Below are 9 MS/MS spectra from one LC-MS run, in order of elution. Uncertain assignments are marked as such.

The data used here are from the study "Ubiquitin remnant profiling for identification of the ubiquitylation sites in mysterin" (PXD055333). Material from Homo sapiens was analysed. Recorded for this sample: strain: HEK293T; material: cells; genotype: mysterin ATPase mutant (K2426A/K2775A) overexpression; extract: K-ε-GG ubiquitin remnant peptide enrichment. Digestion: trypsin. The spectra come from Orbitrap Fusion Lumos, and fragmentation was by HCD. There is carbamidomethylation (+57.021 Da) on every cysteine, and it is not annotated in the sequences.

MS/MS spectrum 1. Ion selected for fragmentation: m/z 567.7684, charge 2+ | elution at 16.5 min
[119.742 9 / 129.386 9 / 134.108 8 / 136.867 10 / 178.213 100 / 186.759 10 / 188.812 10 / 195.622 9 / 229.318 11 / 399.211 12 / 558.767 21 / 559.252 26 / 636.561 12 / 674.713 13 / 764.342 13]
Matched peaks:
399.21	y3
558.77	precursor-H2O++
559.25	precursor-NH3++
764.34	y6
Sequence: QK[GG]SYDHSR [fairly high]
Elemental formula: C46H71N17O17; Mass error: +0.8 ppm; Protein's organism: Homo sapiens

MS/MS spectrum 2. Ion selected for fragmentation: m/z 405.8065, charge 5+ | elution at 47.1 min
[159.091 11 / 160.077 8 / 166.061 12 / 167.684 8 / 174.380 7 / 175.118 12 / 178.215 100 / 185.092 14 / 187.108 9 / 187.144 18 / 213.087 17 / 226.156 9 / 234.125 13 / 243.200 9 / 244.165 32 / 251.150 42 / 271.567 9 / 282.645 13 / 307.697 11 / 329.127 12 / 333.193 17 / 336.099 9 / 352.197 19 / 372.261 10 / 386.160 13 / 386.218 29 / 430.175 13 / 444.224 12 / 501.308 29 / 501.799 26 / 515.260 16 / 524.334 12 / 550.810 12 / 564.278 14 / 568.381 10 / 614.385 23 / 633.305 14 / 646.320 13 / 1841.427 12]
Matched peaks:
159.09	imm W
187.14	a2
282.65	b5++
333.19	y2
352.20	b3
444.22	y3-NH3
564.28	b5
646.32	y9++
Sequence: TLHPDLGTDKDK[GG]EQWK [low] or TLHPDLGTDK[GG]DKEQWK [very low]
The peaks do not settle the modification site.
Protein's organism: Homo sapiens

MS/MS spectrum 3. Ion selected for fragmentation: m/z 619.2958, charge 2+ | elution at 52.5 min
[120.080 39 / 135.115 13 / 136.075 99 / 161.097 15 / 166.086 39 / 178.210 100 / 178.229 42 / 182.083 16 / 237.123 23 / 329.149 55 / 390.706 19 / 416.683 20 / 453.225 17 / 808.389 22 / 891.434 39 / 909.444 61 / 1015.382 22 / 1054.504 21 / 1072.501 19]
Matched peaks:
120.08	imm F
136.08	imm Y
166.09	y1
329.15	y2
808.39	b6
891.43	b7-H2O
909.44	b7
1054.50	b8-H2O
1072.50	b8
Sequence: AK[GG]HDELTYF [fairly high]
Elemental formula: C56H80N14O18; Mass error: -0.4 ppm; Protein's organism: Homo sapiens

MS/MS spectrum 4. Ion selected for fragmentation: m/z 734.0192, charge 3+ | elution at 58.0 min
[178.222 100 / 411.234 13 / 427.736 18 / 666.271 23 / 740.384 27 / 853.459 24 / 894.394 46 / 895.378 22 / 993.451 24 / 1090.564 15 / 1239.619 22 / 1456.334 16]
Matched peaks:
666.27	y6
894.39	y8
993.45	y9
Sequence: LEHVVEEEK[GG]VDISEDGMK [low]

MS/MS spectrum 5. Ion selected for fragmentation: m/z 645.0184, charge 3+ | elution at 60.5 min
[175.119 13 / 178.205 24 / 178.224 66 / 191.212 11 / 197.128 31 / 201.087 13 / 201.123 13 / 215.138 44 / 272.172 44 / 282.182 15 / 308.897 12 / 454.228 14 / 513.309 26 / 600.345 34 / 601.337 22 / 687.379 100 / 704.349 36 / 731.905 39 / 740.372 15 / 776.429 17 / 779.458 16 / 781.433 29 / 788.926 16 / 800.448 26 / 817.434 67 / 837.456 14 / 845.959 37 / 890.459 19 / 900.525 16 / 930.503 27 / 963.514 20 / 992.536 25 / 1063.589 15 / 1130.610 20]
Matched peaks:
175.12	y1
201.12	internal LS
215.14	a2
272.17	y2
513.31	y4
600.35	y5
687.38	y6
731.91	y11++
781.43	y12++
800.45	y7
837.46	y13-NH3++
845.96	y13++
963.51	y8
Sequence: EIEVKK[GG]EYLSSLQPR [low] or EIEVK[GG]KEYLSSLQPR [low]
The peaks do not settle the modification site.
Protein's organism: Homo sapiens

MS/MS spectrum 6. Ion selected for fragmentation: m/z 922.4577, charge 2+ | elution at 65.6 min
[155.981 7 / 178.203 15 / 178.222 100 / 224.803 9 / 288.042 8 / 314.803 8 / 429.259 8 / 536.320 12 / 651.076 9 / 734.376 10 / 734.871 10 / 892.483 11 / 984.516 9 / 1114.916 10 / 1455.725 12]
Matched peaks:
536.32	y3
892.48	y6
1455.73	y11
Sequence: LSSTDDGYIDLQFK[GG]K [low]

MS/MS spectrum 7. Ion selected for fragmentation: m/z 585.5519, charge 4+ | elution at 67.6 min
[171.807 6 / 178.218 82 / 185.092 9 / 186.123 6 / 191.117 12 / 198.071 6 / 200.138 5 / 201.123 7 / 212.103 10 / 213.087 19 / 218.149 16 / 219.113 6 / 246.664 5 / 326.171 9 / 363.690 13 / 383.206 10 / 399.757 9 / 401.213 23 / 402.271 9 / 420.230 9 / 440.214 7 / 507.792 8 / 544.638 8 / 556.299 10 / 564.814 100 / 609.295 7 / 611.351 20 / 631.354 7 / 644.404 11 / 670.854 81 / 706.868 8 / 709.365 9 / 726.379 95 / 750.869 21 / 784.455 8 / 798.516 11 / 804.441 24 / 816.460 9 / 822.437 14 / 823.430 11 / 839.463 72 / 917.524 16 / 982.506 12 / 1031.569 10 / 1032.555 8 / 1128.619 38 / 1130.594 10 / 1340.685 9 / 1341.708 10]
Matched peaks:
185.09	internal SP
186.12	b2
200.14	y2-H2O
201.12	y2-NH3
212.10	internal PN
213.09	internal PD
218.15	y2
326.17	internal PLD
363.69	b7++
383.21	b4-H2O
401.21	b4
402.27	y4
420.23	b8++
440.21	internal DPNL
556.30	y9-NH3++
564.81	y9++
611.35	b6
644.40	y5
670.85	y11++
726.38	b7
750.87	y12++
804.44	y6
822.44	b8-NH3
839.46	b8
917.52	y7
1031.57	y8
1128.62	y9
1340.69	y11
Sequence: KGQSPLDLCPDPNLCK[GG]ALAK [high]
Elemental formula: C99H167N29O32S2; Mass error: +0.5 ppm; Protein's organism: Homo sapiens

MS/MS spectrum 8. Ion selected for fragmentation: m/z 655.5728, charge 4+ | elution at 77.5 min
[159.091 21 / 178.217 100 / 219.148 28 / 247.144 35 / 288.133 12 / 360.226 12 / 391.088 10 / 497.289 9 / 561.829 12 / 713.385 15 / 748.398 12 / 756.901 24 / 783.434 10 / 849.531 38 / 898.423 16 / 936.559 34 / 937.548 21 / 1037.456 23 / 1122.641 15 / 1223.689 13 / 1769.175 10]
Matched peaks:
159.09	imm W
219.15	a2
247.14	b2
288.13	internal WT
360.23	b3
561.83	y8++
849.53	y6
898.42	y15-NH3++
936.56	y7
1122.64	y8
1223.69	y9
Sequence: VFIWTCDDASSNTWSPK[GG]LLHK [fairly high]
Elemental formula: C118H175N31O35S; Mass error: +1.3 ppm; Protein's organism: Homo sapiens

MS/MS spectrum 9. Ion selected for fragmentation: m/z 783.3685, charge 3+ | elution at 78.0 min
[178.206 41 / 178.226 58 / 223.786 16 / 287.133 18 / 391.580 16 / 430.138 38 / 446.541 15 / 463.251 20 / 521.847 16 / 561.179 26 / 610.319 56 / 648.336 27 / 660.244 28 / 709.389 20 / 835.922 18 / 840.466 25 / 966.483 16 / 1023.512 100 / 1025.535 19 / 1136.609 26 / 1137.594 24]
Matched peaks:
430.14	b4-H2O
463.25	y5
561.18	b5-H2O
610.32	y6
648.34	internal YEK[GG]L
660.24	b6-H2O
709.39	y7
835.92	y14++
966.48	y9
1023.51	y10
Sequence: ETGCMVYEK[GG]LGEQVFGTTGK [fairly high]
Elemental formula: C100H158N26O35S2; Mass error: +0.5 ppm; Protein's organism: Homo sapiens